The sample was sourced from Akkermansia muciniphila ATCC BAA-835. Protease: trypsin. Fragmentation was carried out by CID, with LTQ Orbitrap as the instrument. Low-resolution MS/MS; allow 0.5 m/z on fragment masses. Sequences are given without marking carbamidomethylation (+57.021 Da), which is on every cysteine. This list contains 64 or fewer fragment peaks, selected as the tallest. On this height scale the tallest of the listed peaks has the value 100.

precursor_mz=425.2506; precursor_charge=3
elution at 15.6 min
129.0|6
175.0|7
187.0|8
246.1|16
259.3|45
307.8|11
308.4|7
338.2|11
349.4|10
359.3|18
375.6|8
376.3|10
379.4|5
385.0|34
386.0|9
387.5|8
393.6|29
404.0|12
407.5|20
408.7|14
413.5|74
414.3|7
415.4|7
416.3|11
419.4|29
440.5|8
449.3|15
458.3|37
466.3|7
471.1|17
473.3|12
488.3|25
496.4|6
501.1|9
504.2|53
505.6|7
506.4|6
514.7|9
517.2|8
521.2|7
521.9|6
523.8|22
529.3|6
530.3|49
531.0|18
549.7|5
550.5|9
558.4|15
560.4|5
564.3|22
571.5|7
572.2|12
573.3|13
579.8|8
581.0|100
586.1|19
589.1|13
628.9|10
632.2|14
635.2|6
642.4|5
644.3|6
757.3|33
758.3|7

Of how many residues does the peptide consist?
Residue count: 11.

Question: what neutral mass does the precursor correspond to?
The expression (m/z − 1.00728) × 3 evaluates to 1272.730 Da.

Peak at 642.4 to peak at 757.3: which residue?
Gap 114.9: aspartate (D), residue mass 115.0.

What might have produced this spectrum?
* ITKDLADLKEK (confidence 0.99)

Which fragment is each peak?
{"y1-H2O": 129.0, "a2": 187.0, "y4^2+": 259.3, "b7^2+": 379.4, "y3": 404.0, "precursor-H2O^3+": 419.4, "b4": 458.3, "y8^2+": 466.3, "y4": 517.2, "y9^2+": 530.3, "b10^2+": 564.3, "y10^2+": 581.0, "y5": 632.2, "b6": 642.4, "b7": 757.3, "b7 M+1": 758.3}

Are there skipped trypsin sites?
2, C-terminal to K3 and K9.